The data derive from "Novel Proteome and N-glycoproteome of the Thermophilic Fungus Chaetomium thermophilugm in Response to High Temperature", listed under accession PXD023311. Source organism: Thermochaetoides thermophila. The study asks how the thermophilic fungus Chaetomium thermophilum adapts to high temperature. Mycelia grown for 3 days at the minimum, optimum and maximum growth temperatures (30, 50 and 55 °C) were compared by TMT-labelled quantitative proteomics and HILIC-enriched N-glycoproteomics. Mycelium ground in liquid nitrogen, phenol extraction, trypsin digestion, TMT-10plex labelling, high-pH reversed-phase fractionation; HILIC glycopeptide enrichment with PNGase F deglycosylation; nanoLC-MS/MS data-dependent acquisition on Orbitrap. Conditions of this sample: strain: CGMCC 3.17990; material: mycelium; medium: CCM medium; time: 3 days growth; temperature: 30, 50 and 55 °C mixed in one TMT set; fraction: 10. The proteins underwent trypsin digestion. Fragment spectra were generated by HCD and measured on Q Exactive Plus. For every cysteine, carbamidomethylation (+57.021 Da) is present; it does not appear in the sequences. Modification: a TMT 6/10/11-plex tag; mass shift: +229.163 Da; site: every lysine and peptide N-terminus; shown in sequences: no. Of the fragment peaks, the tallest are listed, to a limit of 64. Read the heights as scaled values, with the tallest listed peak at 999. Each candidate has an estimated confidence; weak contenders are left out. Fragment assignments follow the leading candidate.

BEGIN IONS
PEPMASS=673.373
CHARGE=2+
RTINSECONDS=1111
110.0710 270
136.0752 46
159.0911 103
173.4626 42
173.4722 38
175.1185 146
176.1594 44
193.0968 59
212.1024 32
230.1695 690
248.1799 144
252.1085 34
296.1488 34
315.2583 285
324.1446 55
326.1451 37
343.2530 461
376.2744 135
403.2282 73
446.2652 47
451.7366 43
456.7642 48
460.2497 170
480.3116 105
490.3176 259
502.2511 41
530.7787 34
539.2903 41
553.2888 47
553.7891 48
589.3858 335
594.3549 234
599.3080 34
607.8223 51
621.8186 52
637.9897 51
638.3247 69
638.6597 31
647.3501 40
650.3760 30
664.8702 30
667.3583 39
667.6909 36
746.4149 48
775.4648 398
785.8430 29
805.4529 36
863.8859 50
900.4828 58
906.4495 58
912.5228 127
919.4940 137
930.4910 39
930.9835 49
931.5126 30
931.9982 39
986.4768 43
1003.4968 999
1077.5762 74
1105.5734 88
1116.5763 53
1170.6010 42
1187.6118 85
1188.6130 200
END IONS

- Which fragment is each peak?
  175.1185 y1, 446.2652 y4, 647.3501 y6, 746.4149 y7, 906.4495 y8, 1003.4968 y9, 502.2511 y9 2+, 343.2530 b1, 900.4828 b6, 986.4768 y9-NH3, 315.2583 a1, 664.8702 prec-NH3 2+, 230.1695 tag ion

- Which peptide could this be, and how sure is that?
    IPCVSNVTAR - 0.99

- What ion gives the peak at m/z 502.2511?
  What appears at m/z 502.2511 is y9 2+, namely the last 9 residues (PCVSNVTAR), charge 2+.